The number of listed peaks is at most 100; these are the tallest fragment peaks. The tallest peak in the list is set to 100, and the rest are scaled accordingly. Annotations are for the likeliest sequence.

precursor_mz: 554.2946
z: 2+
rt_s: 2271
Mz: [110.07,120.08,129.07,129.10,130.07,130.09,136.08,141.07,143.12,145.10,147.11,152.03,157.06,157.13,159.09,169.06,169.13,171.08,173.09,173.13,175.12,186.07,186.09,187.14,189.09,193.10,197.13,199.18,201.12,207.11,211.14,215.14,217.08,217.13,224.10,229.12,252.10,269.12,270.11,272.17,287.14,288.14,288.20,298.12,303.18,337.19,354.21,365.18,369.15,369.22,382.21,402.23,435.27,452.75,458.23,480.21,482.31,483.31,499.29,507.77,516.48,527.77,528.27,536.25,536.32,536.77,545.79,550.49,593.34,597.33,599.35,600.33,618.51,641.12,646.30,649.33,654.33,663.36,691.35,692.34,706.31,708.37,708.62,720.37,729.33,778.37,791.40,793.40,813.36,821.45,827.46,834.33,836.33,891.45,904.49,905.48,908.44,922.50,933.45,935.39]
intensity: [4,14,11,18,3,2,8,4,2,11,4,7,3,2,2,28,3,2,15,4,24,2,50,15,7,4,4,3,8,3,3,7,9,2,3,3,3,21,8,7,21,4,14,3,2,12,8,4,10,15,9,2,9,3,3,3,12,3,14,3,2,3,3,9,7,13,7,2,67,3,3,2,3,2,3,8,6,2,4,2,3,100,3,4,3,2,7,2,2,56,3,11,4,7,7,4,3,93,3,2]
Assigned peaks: 120.08: F immonium | 169.06: b2-NH3+ | 175.12: y1+ | 186.09: b2+ | 187.14: TL-CO internal | 197.13: TL-H2O internal | 201.12: LD-CO internal | 215.14: TL internal | 229.12: LD internal | 269.12: b3-H2O+ | 270.11: b3-NH3+ | 287.14: b3+ | 288.20: y2+ | 382.21: b4-H2O+ | 402.23: y7-H2O++ | 435.27: y3+ | 452.75: y8-H2O++ | 536.32: y4+ | 593.34: y5+ | 708.37: y6+ | 821.45: y7+ | 904.49: y8-H2O+ | 905.48: y8-NH3+ | 922.50: y8+
Potential peptides:
* GQTLDGTFLR | 99%
Mods: none
Matched intensity: 60%
Backbone bonds with an ion: 8 of 9
Source protein: Uncharacterized protein C15orf39 (C15orf39, Q6ZRI6)
Position in protein: 183-192

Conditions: Organism of origin: Homo sapiens. The digesting enzyme was trypsin. Fragmentation | HCD.